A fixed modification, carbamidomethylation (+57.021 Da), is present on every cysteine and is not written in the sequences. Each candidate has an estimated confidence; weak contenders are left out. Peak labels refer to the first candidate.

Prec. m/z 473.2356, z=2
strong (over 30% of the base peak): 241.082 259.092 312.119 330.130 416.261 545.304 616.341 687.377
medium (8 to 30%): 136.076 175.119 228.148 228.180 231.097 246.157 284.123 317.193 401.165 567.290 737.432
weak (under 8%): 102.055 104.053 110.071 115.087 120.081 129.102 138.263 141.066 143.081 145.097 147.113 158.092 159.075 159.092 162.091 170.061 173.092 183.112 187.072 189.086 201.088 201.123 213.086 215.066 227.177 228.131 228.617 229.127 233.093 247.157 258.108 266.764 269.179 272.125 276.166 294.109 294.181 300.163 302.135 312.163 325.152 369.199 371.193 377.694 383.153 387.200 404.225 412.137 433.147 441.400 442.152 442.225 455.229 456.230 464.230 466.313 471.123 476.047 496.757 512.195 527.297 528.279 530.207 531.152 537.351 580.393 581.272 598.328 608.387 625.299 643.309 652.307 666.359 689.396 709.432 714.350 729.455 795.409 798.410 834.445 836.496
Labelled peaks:
imm E: 102.055
int. AA-CO: 115.087
int. AA: 143.081
int. TA-CO: 145.097
y1-NH3: 158.092
int. TA: 173.092
y1: 175.119
int. AE: 201.088
y2-NH3: 229.127
a2: 231.097
b2-H2O: 241.082
y2: 246.157
b2: 259.092
int. AAE: 272.125
y3-NH3: 300.163
a3: 302.135
b3-H2O: 312.119
y3: 317.193
b3: 330.130
int. AAEV: 371.193
b4-H2O: 383.153
b4: 401.165
y4: 416.261
prec-H2O²⁺: 464.230
b5-H2O: 512.195
y5-H2O: 527.297
y5-NH3: 528.279
b5: 530.207
y5: 545.304
y6-H2O: 598.328
y6: 616.341
y7: 687.377
Candidate peptides:
#1 (fo)-ETAAEVAAR - moderate, 75%
#2 ET(fo)AAEVAAR - very weak, 15%
Protein: Lactotransferrin (LTF, O77811); Protein positions: 339-347; Protein's organism: Equus caballus; Observed mass: 944.457 Da

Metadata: The sample originates from Equus caballus. The proteins were cleaved with trypsin. Fragmentation: HCD; instrument: Q Exactive HF.